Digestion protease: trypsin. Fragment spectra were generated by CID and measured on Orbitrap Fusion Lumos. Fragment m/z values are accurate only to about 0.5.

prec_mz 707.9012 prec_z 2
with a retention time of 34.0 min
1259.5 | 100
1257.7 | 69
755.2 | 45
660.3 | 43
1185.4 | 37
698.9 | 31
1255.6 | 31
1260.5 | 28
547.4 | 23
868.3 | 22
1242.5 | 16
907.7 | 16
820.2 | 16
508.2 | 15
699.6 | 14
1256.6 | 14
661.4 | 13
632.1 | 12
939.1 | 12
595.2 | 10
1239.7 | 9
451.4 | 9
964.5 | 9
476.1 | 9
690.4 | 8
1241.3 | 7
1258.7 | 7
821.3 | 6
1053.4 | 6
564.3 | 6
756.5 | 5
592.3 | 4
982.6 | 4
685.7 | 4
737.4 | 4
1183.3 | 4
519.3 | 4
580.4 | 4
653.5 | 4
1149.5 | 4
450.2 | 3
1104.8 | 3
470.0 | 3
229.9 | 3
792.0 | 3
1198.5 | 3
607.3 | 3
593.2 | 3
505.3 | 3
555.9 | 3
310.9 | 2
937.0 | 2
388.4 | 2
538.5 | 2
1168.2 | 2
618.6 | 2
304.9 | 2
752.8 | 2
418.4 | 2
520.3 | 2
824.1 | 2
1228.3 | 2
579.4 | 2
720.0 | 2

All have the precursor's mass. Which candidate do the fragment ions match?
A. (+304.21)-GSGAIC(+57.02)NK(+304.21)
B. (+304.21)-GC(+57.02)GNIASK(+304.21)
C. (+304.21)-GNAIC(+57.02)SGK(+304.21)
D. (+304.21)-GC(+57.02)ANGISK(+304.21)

C.

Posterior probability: 99%
Fragment ions: {"755.2": "y4", "660.3": "b4", "698.9": "precursor-H2O^2", "547.4": "b3", "868.3": "y5", "820.2": "b5", "508.2": "y2", "661.4": "b4+i", "595.2": "y3", "451.4": "y1", "964.5": "b7", "476.1": "b2", "821.3": "b5+i", "1053.4": "y7", "519.3": "a3"}